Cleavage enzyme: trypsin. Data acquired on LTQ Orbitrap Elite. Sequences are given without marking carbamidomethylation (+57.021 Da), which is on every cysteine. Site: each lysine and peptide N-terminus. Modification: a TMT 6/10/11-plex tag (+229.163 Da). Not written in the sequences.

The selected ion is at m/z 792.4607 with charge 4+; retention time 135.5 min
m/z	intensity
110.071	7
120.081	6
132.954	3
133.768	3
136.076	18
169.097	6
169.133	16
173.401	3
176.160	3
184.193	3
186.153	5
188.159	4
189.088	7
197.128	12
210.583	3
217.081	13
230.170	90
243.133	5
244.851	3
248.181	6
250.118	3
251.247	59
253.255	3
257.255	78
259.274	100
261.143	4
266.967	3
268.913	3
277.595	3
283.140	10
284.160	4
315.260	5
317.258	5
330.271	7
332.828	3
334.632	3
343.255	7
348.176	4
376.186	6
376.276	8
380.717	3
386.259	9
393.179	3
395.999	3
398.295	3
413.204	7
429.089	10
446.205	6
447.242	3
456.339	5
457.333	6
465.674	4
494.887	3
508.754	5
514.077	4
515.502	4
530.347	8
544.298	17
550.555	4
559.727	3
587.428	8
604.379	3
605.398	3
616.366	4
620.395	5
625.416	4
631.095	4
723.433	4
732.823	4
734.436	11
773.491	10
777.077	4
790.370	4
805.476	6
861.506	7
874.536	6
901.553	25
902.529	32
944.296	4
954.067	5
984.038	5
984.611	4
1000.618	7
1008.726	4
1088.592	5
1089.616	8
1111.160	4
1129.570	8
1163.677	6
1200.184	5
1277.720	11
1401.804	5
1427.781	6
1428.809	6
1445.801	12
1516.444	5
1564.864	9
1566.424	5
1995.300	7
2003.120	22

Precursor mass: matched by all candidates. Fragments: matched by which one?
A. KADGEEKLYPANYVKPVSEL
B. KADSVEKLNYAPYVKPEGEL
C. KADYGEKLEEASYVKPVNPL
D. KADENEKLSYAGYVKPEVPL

A, that is, KADGEEKLYPANYVKPVSEL. Count of matched b and y ions: 14 for A, 4 for B, 4 for C and 3 for D.

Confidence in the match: 98%
Peaks accounted for: 261.14 y2 | 348.18 y3 | 447.24 y4 | 544.30 y5 | 901.55 y6 | 1000.62 y7 | 1163.68 y8 | 1277.72 y9 | 1445.80 y11 | 587.43 b1 | 773.49 b3 | 1088.59 b6 | 723.43 b7(2+) | 861.51 b9(2+) | 243.13 y2-18 | 1427.78 y11-18 | 1428.81 b7-17 | 1401.80 b17-17(2+) | 136.08 Imm-Y | 230.17 cleaved tag